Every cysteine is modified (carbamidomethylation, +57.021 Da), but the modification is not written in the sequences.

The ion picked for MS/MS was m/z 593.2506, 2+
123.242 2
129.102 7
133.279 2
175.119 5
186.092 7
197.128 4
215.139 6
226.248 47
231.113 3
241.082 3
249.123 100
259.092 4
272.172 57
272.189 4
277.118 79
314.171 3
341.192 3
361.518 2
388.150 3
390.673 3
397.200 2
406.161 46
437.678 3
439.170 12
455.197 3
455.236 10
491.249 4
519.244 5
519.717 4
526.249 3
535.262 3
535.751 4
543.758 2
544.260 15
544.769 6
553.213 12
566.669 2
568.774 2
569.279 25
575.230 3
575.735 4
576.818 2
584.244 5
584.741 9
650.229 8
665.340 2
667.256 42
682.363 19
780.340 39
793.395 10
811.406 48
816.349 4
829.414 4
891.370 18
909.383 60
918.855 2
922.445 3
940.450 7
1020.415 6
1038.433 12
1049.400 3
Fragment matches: 249.123 a(2) | 277.118 b(2) | 909.383 y(7) | 272.172 y(2) | 811.406 y(7)-98 | 406.161 b(3) | 667.256 y(5) | 780.340 y(6) | 569.279 y(5)-98 | 682.363 y(6)-98 | 891.370 y(7)-18 | 544.260 p-98^2+ | 439.170 y(3) | 1038.433 y(8) | 553.213 y(4) | 455.236 y(4)-98 | 584.741 p-17^2+ | 650.229 y(5)-17 | 940.450 y(8)-98 | 1020.415 y(8)-18 | 519.244 b(4) | 584.244 p-18^2+ | 175.119 y(1) | 816.349 b(7)-98 | 259.092 internal EE | 519.717 y(8)^2+ | 491.249 a(4) | 341.192 y(3)-98 | 455.197 y(7)^2+ | 388.150 b(3)-18 | 241.082 internal EE-18 | 390.673 y(6)^2+
Peptide: FEEINNS[+79.9663]PR
Reliability: 99%
Alternatives: nothing close
Mods: phosphorylation on S7; Error: +0.3 ppm; Matched intensity: 82%; Cleavages seen: 8 of 8; Order taken from the database: none

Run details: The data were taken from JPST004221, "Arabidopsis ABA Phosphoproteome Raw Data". The sample derives from Arabidopsis thaliana. The study tracks how the Arabidopsis phosphoproteome responds to abscisic acid over time in shoots and roots. Two-week-old wild-type Col-0 seedlings were treated with 50 µM ABA for 0, 15, 30 and 90 min, with three independent biological replicates per condition. Recorded for this sample: strain: Col-0; genotype: wild type; material: root; treatment: abscisic acid (ABA); dose: 50 µM; time: 0 min; extract: phosphopeptide enrichment (HAMMOC). Enzymatic digestion was performed using trypsin. Instrument: Q Exactive (fragmentation by HCD).